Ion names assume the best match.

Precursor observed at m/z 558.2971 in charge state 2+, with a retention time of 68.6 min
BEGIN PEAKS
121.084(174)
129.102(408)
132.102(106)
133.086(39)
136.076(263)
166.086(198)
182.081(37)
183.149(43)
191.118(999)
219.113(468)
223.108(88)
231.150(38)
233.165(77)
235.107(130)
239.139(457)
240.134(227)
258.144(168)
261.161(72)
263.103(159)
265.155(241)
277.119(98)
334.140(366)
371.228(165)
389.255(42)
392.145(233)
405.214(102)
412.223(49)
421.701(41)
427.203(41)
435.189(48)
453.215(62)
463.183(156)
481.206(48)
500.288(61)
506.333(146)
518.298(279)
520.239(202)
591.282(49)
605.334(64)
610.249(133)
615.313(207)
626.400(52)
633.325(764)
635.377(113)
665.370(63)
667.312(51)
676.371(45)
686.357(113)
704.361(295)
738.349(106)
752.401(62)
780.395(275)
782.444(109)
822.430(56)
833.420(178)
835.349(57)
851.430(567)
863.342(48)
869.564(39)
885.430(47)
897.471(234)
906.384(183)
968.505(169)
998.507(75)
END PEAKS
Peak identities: 191.118: a2 | 851.430: b7 | 219.113: b2 | 334.140: b3 | 518.298: internal-FEKI | 265.155: y2 | 897.471: y7 | 392.145: internal-DFE | 520.239: internal-DFEK | 833.420: b7-H2O | 968.505: y8 | 371.228: internal-EKI | 463.183: internal-ADFE | 506.333: y4 | 610.249: b5 | 635.377: y5 | 782.444: y6 | 738.349: b6 | 405.214: internal-FEK | 453.215: a4 | 481.206: b4 | 389.255: internal-KIF
First choice: FADFEKIFV (prob. 0.99)
Formula: C56H78N10O14; Calculated monoisotopic mass: 1114.5699 Da; Cleavages seen: 7 of 8; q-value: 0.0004; Species: Homo sapiens; Residues the ladder does not order: F8-V9

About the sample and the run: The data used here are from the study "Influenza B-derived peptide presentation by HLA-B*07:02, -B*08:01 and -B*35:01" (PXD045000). The biological material was derived from Homo sapiens. Conditions of this sample: strain: C1R.B*35:01; material: B-lymphoblastoid cells; genotype: transfected with HLA-B*35:01; treatment: uninfected; extract: HLA class I peptides immunopurified with W6/32 antibody; fraction: pool 9. Protease digestion: not performed. The spectra were recorded on Q Exactive.